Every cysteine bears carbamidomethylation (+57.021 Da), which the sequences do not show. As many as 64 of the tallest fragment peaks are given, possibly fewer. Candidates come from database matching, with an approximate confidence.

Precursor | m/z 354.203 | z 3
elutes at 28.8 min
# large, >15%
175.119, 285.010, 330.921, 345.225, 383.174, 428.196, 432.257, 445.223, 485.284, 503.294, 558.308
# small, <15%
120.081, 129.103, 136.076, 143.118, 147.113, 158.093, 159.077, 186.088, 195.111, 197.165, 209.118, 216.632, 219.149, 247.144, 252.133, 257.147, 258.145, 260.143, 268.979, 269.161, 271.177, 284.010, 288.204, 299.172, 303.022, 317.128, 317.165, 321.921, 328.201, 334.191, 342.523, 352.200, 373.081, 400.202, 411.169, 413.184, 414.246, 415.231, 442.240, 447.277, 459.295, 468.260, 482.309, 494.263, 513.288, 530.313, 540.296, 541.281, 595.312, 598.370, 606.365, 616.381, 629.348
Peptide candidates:
#1 KMGQLASGIR (confidence 99%)
Molecular formula: C44H81N15O13S
Theoretical neutral mass: 1059.5859 Da
Bonds covered: 8 of 9
Protein match: Utrophin (UTRN, P46939)
Position in protein: 1855-1864
Observed mass: 1059.587 Da
Stretches of unproven order: K1-M2
Interpreted peaks:
158.09 y1-NH3
159.08 int AS
175.12 y1
186.09 int GQ
216.63 y4^2
258.15 int SGI
260.14 b2
271.18 y2-NH3
288.20 y2
299.17 int GQL
317.13 int MGQ
317.17 b3
328.20 y3-NH3
345.23 y3
414.25 y4-H2O
415.23 y4-NH3
428.20 b4-NH3
432.26 y4
445.22 b4
485.28 y5-H2O
503.29 y5
530.31 a5
540.30 b5-H2O
541.28 b5-NH3
558.31 b5
598.37 y6-H2O
616.38 y6
629.35 b6

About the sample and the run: Taxonomy: Homo sapiens. Digestion protease: trypsin. Peptides were fragmented with HCD.